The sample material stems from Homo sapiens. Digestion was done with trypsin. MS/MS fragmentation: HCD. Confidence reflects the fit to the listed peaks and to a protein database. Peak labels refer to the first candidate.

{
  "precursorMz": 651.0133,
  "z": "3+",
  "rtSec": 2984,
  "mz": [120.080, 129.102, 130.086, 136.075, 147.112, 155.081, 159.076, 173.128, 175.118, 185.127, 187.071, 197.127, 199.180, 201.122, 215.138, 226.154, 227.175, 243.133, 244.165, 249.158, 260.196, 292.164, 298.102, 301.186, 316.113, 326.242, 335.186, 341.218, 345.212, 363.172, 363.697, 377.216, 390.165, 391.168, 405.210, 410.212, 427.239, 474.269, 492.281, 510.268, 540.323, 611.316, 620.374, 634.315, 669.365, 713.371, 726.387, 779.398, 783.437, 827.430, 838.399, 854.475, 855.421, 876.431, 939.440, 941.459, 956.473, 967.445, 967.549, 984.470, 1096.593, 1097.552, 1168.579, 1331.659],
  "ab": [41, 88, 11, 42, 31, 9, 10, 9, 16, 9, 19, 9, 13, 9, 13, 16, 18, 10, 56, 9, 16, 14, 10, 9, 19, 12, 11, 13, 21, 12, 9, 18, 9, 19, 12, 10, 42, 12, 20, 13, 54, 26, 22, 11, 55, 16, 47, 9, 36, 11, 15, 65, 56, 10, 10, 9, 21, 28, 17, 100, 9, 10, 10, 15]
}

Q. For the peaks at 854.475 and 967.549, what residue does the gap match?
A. The spacing of 113.074 matches leucine or isoleucine (L/I), whose residue mass is 113.084.

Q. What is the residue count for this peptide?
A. 16 residues.

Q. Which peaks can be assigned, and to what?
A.
984.47,b8
129.10,y1-H2O
854.48,y7
244.17,y2
855.42,b7
669.37,b5
540.32,b4
726.39,b6
136.08,imm Y
427.24,b3
120.08,imm F
783.44,y6
147.11,y1
967.45,b8-NH3
620.37,y5
345.21,y3
956.47,a8
492.28,y4
187.07,internal EG
316.11,internal EGE
377.22,internal KFT
967.55,y8
226.15,y2-H2O
1331.66,b11
838.40,b7-NH3
292.16,internal YK
215.14,internal LE-CO
341.22,internal QVL
510.27,internal AYKF
474.27,y4-H2O
130.09,y1-NH3
335.19,b5++
827.43,a7
1097.55,b9
243.13,internal LE
410.21,b3-NH3
159.08,internal EG-CO
298.10,internal EGE-H2O
185.13,internal IA
363.70,b6++
1096.59,y9

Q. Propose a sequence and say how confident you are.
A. (carb)-RQVLEGEEIAYKFTPK, probability 99%

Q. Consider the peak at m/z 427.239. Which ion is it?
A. m/z 427.239 corresponds to b3, i.e. the first 3 residues (RQV), charge 1+.